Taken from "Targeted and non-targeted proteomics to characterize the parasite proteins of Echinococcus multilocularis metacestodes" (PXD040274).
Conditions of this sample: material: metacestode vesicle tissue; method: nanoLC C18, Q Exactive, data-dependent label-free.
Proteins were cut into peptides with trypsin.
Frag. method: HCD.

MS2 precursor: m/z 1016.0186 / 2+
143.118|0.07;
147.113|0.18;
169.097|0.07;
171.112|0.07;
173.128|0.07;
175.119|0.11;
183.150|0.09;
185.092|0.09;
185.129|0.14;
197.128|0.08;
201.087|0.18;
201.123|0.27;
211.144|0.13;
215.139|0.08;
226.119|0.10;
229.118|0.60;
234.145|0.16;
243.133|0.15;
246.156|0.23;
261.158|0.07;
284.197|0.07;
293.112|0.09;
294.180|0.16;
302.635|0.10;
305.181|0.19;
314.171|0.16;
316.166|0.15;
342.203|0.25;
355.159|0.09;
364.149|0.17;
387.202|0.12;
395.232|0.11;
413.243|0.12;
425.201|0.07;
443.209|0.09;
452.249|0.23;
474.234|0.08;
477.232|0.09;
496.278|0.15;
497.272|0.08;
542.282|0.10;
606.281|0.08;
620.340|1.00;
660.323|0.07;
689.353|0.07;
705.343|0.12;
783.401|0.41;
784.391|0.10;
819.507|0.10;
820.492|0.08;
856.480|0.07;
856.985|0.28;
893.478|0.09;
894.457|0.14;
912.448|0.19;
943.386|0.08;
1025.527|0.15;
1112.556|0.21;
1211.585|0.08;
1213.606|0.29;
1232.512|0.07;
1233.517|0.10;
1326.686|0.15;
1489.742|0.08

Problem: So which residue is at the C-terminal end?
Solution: Lysine (K).

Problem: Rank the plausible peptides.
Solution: VELAEYLTSLEYPAFASK [almost certain]

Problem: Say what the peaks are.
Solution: y1 = 147.11, y2 = 234.15, y3 = 305.18, y4 = 452.25, y6 = 620.34, y7 = 783.40, y8 = 912.45, y9 = 1025.53, y10 = 1112.56, y11 = 1213.61, y12 = 1326.69, y13 = 1489.74, b2 = 229.12, b3 = 342.20, b4 = 413.24, b5 = 542.28, b6 = 705.34, b4-H2O = 395.23, a2 = 201.12, internal-PA = 169.10, internal-LA = 185.13, internal-LT-H2O = 197.13, internal-AE = 201.09, internal-LT = 215.14, internal-EL = 243.13, internal-EY = 293.11, internal-ELA = 314.17, internal-PAF = 316.17, internal-AEY = 364.15, internal-PAFA = 387.20, internal-PAFAS = 474.23, internal-LAEY = 477.23

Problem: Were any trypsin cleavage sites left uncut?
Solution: None present.

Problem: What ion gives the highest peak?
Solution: m/z 620.340 is due to y6, that is, the last 6 residues (PAFASK), charge 1+.